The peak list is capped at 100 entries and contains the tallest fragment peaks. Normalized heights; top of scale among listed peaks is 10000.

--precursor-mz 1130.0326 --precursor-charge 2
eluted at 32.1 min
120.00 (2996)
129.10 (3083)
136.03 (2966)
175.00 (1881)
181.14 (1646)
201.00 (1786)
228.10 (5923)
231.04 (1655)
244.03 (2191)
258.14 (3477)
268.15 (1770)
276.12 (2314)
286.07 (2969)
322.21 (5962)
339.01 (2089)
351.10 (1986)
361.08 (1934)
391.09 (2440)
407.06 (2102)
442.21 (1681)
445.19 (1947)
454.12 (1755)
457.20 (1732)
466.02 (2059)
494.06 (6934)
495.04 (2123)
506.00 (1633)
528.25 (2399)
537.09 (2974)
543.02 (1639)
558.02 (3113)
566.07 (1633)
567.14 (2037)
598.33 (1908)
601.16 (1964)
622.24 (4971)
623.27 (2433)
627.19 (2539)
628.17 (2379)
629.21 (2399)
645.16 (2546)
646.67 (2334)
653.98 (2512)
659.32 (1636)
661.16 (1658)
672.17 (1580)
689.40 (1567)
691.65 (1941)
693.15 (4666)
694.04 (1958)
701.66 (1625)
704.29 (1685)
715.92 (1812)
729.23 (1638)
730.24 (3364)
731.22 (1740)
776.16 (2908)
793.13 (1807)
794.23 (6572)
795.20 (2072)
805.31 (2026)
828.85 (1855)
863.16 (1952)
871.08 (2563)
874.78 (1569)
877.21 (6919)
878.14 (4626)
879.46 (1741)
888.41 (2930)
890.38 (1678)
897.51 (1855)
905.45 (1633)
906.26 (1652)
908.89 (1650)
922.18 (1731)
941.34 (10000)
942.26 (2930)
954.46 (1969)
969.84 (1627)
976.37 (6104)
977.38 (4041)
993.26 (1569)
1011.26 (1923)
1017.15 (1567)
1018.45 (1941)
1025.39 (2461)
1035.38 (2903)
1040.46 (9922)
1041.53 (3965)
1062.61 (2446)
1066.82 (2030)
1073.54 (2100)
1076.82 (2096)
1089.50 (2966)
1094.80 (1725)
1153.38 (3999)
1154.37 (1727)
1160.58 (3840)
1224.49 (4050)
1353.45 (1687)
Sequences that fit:
1) LNYTEDGLEAIVFTAQGDM(+15.99)R | high
Mods: oxidation on M19
Explained intensity: 40%
Bond coverage: 15 of 19
Protein match: Replication factor C subunit 2 (RfC4, P53034)
Assignments: [(175.00, "y1"), (322.21, "y2"), (494.06, "y4"), (622.24, "y5"), (693.15, "y6"), (794.23, "y7"), (941.34, "y8"), (1040.46, "y9"), (1153.38, "y10"), (1224.49, "y11"), (1353.45, "y12"), (1073.54, "y19^2"), (228.10, "b2"), (391.09, "b3"), (793.13, "b7"), (906.26, "b8"), (1035.38, "b9"), (888.41, "b8-H2O"), (1018.45, "b9-NH3"), (776.16, "b7-NH3 or y7-H2O"), (120.00, "F immonium"), (136.03, "Y immonium"), (495.04, "y4 M+1"), (623.27, "y5 M+1"), (694.04, "y6 M+1"), (795.20, "y7 M+1"), (942.26, "y8 M+1"), (1041.53, "y9 M+1"), (1154.37, "y10 M+1")]

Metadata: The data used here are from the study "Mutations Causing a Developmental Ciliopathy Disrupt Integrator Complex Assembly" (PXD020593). The study's record names Drosophila melanogaster and Homo sapiens. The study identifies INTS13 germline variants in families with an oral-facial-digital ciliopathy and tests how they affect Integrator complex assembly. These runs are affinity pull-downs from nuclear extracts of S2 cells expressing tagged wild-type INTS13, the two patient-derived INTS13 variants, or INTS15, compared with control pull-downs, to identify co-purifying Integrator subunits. Sample details: strain: S2. Enzyme used for proteolysis: trypsin. Measurements were performed with Orbitrap Fusion as the instrument. Fragment m/z values are accurate only to about 0.5.